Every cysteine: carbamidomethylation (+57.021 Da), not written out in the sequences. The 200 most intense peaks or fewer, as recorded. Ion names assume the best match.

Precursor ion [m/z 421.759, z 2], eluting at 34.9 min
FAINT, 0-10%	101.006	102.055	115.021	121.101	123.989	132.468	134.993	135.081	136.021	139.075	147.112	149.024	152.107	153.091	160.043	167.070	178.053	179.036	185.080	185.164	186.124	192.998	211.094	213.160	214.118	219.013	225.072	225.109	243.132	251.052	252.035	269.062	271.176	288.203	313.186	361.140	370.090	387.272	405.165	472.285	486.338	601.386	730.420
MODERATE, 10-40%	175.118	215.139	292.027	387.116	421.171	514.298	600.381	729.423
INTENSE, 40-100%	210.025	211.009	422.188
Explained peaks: 600.381 is y5, 215.139 is a2, 729.423 is y6, 175.118 is y1, 387.272 is y3, 243.132 is b2, 288.203 is y2, 601.386 is y5 13C, 102.055 is Imm-E, 271.176 is y2-NH3, 313.186 is int. NVV, 486.338 is y4, 730.420 is y6 13C
Peptide candidates:
  LENVVIR 99%
Mods: none | Molecular formula: C37H67N11O11 | Monoisotopic mass: 841.5022 Da | Intensity explained: 24% | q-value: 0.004 | Precursor neutral mass: 841.503 Da

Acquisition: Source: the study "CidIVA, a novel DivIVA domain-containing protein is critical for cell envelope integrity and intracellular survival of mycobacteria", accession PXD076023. Recorded for this sample: organism: Mycobacterium smegmatis; material: cell lysate immunoprecipitate; treatment: anti-FLAG pull-down; time: 12 h growth. enzyme=trypsin. Spectra were acquired by HCD fragmentation; the instrument was orbitrap.